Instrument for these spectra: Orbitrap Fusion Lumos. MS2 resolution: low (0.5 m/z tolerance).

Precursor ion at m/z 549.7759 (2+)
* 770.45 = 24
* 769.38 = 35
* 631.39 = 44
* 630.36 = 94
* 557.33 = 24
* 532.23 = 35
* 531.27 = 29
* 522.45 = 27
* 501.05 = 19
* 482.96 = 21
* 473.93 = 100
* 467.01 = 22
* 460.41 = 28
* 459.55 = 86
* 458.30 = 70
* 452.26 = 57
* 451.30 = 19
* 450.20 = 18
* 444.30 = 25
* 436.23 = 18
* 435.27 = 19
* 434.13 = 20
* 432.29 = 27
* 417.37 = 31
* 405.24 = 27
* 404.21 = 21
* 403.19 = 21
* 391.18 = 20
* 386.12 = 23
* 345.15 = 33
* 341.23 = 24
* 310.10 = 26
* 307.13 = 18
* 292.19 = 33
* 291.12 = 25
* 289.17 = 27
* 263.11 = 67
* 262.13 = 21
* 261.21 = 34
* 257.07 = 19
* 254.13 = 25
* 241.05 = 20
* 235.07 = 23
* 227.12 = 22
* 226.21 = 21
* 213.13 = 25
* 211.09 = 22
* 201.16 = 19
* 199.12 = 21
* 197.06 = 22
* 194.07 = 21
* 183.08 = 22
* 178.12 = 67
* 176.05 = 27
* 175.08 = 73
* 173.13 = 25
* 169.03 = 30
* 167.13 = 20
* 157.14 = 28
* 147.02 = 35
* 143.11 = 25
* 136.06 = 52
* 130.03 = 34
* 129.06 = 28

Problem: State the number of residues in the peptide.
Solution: Residues: 9.

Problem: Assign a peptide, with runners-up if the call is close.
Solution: VPY(ph)KGGKNR (prob. 95%)

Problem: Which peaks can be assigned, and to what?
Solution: 157.14 is y(1)-H2O | 169.03 is a(2) | 175.08 is y(1) | 197.06 is b(2) | 289.17 is y(2) | 417.37 is y(3) | 531.27 is y(5)

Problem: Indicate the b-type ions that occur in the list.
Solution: b2.

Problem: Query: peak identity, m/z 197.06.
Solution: m/z 197.06: b(2), the first 2 residues (VP), charge 1+.

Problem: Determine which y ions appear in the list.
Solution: y1, y2, y3 and y5.